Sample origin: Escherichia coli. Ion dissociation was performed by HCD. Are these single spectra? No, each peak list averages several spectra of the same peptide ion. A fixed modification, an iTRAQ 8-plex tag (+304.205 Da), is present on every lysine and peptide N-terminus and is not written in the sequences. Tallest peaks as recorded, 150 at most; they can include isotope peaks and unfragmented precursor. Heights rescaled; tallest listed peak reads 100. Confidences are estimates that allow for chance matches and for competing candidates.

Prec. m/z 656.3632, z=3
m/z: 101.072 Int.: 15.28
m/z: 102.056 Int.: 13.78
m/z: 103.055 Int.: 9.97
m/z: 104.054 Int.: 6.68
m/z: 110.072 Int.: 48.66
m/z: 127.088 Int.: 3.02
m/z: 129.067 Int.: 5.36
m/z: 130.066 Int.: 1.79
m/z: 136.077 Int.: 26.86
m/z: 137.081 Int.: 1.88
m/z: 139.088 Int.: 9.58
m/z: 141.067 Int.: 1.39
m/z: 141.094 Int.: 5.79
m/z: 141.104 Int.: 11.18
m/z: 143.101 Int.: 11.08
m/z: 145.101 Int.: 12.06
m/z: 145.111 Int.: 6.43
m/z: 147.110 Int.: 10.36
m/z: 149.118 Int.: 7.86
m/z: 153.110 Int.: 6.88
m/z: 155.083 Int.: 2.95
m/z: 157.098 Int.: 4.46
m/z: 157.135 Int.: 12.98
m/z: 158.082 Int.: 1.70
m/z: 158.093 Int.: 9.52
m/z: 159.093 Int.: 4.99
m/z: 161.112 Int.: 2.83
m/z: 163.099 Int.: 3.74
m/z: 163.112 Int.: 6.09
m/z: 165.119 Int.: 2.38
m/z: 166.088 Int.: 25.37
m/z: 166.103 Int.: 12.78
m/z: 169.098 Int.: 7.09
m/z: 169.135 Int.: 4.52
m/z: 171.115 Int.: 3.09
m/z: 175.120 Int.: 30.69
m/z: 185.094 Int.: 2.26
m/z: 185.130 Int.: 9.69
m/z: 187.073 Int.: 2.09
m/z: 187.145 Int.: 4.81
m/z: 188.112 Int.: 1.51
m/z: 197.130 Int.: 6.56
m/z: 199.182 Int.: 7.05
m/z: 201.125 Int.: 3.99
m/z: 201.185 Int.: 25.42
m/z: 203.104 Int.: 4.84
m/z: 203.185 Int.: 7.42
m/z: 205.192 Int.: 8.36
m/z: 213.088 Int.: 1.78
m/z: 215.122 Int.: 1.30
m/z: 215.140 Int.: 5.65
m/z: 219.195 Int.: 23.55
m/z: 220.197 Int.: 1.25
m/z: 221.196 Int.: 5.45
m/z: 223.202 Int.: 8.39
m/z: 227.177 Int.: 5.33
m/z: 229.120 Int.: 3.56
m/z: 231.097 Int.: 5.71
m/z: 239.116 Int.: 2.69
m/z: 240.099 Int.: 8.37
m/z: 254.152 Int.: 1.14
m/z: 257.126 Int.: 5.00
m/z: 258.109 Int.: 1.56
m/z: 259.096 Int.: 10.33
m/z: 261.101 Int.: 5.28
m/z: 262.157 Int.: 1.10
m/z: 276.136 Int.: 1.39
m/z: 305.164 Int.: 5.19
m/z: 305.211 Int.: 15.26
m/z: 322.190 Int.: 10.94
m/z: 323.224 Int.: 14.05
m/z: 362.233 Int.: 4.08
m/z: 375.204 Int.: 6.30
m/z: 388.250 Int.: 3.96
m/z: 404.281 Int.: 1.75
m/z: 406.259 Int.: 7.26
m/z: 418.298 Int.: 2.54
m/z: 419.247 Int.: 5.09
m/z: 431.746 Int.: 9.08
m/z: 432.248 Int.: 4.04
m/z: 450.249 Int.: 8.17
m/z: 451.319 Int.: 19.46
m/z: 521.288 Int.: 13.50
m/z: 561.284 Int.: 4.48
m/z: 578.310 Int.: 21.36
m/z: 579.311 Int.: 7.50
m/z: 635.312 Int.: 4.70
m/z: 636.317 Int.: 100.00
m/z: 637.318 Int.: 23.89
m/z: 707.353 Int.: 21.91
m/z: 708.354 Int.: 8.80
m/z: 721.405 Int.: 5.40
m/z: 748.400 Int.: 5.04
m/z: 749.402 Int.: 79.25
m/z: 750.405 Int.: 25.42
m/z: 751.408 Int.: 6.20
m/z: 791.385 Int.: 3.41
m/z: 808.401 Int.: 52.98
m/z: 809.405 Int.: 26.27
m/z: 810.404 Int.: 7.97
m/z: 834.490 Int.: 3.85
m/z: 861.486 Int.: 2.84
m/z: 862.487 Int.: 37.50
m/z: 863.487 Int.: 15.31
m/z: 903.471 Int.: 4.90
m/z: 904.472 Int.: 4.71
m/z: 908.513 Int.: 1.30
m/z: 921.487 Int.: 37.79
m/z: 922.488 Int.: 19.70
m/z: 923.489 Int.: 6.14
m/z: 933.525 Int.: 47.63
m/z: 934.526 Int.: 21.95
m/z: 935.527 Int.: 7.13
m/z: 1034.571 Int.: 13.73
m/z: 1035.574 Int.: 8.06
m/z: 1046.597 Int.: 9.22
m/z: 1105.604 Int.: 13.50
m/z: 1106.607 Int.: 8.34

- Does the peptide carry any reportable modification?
  No.

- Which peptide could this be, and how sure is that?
  TDDILAILTEQQFR (prob. 99%)

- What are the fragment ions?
  636.317 = b3, 749.402 = b4, 808.401 = y6, 933.525 = b6, 921.487 = y7, 862.487 = b5, 175.120 = y1, 809.405 = y6 isotope, 750.405 = b4 isotope, 637.318 = b3 isotope, 934.526 = b6 isotope, 707.353 = y5, 578.310 = y4, 922.488 = y7 isotope, 863.487 = b5 isotope, 101.072 = Imm-Q, 305.211 = cleaved tag, 102.056 = Imm-E, 1034.571 = y8, 521.288 = b2, 1105.604 = y9, 157.135 = int. LA-CO, 322.190 = y2, 185.130 = int. LA, 158.093 = y1-NH3, 1046.597 = b7, 708.354 = y5 isotope, 240.099 = int. EQ-H2O, 1106.607 = y9 isotope, 450.249 = y3, 1035.574 = y8 isotope, 810.404 = y6 2nd isotope, 579.311 = y4 isotope, 406.259 = b1, 935.527 = b6 2nd isotope, 199.182 = int. IL-CO, 197.130 = int. LT-H2O, 751.408 = b4 2nd isotope, 923.489 = y7 2nd isotope, 231.097 = int. TE, 215.140 = int. LT, 721.405 = a4, 227.177 = int. IL, 305.164 = y2-NH3, 257.126 = int. QQ, 903.471 = y7-H2O, 203.104 = int. TE-CO, 187.145 = int. LT-CO, 904.472 = y7-H2O isotope, 561.284 = y4-NH3, 201.125 = int. DI-CO, 834.490 = a5, 229.120 = int. DI, 213.088 = int. TE-H2O, 258.109 = int. EQ, 276.136 = int. QF